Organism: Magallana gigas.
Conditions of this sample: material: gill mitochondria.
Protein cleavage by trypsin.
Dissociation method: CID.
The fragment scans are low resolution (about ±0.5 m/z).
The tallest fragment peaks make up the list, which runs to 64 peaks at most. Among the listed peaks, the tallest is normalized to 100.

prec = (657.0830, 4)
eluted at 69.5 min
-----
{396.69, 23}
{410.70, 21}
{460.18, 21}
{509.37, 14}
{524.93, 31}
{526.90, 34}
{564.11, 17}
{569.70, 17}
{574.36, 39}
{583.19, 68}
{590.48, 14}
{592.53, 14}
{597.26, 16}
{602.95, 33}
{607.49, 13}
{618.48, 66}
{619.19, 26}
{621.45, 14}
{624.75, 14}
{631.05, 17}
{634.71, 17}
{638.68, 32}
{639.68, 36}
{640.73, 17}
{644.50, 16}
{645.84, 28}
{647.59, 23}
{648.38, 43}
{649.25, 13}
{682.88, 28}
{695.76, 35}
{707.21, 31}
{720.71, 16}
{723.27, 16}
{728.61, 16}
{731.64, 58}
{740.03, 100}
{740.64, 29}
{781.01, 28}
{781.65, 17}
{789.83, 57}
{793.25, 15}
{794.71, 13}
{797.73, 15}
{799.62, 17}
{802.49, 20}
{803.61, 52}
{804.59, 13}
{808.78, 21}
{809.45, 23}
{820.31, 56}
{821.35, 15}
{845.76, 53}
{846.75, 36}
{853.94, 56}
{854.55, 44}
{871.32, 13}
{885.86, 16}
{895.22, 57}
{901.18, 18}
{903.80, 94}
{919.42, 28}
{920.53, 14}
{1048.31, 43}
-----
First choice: SIEDM[Oxidation]DIVEVNEAFAPQYLAVKK (prob. 0.99)
PTMs: oxidation on M5; Chemical formula: C117H185N27O39S; Precursor error: -0.6 ppm; Intensity explained: 39%; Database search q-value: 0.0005; Precursor neutral mass: 2624.303 Da; Residues the ladder does not order: S1-D6, F14-K23
Matched peaks:
526.90	y14+++
602.95	y16+++
618.48	y11++
682.88	y12++
695.76	b12++
707.21	b6+
731.64	b13++
740.03	y13++
789.83	y14++
820.31	b7+
821.35	b7+ M+1
853.94	y15++
903.80	y16++
919.42	b8+
920.53	b8+ M+1
1048.31	b9+